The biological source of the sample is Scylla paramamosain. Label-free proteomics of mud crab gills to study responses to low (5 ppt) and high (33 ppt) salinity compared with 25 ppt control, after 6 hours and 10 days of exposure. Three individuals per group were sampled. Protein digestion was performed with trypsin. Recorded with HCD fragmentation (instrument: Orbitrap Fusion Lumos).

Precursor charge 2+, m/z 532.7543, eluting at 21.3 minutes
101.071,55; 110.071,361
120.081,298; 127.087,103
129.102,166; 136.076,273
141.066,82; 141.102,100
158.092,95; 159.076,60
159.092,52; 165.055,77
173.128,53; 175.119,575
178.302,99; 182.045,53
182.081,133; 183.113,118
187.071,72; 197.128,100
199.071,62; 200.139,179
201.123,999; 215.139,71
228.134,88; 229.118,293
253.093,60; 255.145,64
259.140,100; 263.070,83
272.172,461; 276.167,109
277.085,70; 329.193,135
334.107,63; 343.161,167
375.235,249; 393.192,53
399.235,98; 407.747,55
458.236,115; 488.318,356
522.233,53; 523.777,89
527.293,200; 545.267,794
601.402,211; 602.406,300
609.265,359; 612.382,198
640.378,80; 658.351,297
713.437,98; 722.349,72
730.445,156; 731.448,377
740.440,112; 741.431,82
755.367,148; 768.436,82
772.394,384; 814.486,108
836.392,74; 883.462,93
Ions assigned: a2 at 201.123, y5-CH4SO at 545.267, y1 at 175.119, y7-CH4SO at 772.394, y5 at 609.265, y6-CH4SO at 658.351, b2 at 229.118, b3 at 343.161, y3-CH4SO at 329.193, y4-CH4SO at 458.236, y1-NH3 at 158.092, y7 at 836.392, y6 at 722.349, y4 at 522.233, y3 at 393.192
Best match: DLNISEAM[Oxidation]R
ID confidence: 0.99
Mods: oxidation on M8 | Calculated mass: 1063.4968 Da | Error: -2.6 ppm | Matched intensity: 40% | Taxon: Scylla paramamosain | Measured neutral mass: 1063.494 Da | Residues whose order the peaks leave open: D1-L2, A7-M8
Likely interfering peptide: ADM[Oxidation]ELIVTR, charge 2, m/z 532.28; its peaks: b2 at 187.071, y2 at 276.167, b3 at 334.107, y3 at 375.235, y4 at 488.318, y5 at 601.402, y6 at 730.445